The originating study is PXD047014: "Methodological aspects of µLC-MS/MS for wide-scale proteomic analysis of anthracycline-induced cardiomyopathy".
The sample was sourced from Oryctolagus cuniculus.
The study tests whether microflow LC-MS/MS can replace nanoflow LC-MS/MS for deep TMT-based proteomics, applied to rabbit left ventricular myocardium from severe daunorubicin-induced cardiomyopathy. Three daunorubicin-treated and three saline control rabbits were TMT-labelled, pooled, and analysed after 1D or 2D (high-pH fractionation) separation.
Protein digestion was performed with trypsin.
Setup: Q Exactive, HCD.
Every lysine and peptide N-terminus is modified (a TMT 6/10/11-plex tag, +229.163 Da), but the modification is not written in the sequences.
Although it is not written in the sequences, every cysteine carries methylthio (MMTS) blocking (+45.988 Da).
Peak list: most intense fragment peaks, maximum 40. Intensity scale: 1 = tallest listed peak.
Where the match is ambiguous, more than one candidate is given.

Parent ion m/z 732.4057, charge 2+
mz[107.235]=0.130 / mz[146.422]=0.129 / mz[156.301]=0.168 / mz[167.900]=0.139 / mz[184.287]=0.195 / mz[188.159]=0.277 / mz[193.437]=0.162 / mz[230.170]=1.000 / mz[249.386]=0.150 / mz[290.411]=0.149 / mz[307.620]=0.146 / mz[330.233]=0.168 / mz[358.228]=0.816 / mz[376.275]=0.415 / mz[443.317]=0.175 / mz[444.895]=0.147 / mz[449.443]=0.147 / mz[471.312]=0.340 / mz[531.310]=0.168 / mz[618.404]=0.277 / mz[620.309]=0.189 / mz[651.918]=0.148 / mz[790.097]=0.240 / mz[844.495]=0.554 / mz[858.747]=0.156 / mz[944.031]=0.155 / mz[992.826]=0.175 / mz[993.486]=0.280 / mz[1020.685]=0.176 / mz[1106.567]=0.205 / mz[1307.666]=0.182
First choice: QICPELEK (firm, 98%)
Molecular formula: C58[13C]8H112N12[15N]2O18S2 | Monoisotopic mass: 1462.7930 Da | Precursor error: +2.7 ppm | Explained intensity: 57% | Protein: Medium-chain acyl-CoA ligase ACSF2, mitochondrial (ACSF2, G1SI37) | Order taken from the database: P4-E5, L6-E7
Annotation: cleaved tag (230.17), a1 (330.23), b1 (358.23), y1 (376.28), a2 (443.32), b2 (471.31), y3 (618.40), b3 (620.31), y5 (844.50), y6 (993.49), y7 (1106.57)